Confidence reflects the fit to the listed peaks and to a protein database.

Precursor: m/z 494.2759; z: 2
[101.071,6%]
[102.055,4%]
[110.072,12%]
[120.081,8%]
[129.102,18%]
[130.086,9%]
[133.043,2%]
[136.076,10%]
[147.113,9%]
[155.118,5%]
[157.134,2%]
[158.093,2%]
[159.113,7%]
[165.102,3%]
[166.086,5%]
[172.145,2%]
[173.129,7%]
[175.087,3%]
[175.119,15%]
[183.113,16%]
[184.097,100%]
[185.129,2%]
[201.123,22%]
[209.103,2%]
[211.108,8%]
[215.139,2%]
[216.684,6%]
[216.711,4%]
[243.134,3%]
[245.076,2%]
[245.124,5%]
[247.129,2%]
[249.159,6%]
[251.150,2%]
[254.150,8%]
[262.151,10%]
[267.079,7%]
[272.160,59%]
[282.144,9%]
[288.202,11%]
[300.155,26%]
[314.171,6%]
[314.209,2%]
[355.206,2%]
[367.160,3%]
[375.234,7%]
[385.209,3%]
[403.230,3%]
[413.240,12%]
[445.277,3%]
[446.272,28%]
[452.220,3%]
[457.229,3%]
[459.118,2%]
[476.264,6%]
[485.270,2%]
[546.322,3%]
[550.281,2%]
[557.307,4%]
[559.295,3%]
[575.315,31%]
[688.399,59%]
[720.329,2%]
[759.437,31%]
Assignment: K[+100.0160]ALEAISR 0.99
Modifications: succinylation on K1
Chemical formula: C42H74N12O15
Theoretical neutral mass: 986.5397 Da
Intensity explained: 52%
Bonds covered: 7 of 7
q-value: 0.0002
Fragment ions: 102.055 = immonium E; 157.134 = int. AL-CO; 158.093 = y1-NH3; 175.119 = y1; 185.129 = int. AL; 201.123 = a1; 215.139 = int. LE-CO; 243.134 = int. LE; 245.124 = y2-NH3; 262.151 = y2; 272.160 = a2; 282.144 = b2-H2O; 300.155 = b2; 314.171 = int. ALE; 375.234 = y3; 385.209 = int. ALEA; 413.240 = b3; 446.272 = y4; 485.270 = precursor-H2O^2; 557.307 = y5-H2O; 575.315 = y5; 688.399 = y6; 759.437 = y7

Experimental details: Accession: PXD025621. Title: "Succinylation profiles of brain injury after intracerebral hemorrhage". Species: Mus musculus. The sample: strain: C57BL/6; material: brain tissue; treatment: sham (saline injection); time: 3 days after surgery; extract: succinyllysine-enriched peptides. Enzymatic digestion was performed using trypsin. Acquisition: HCD on Q Exactive HF.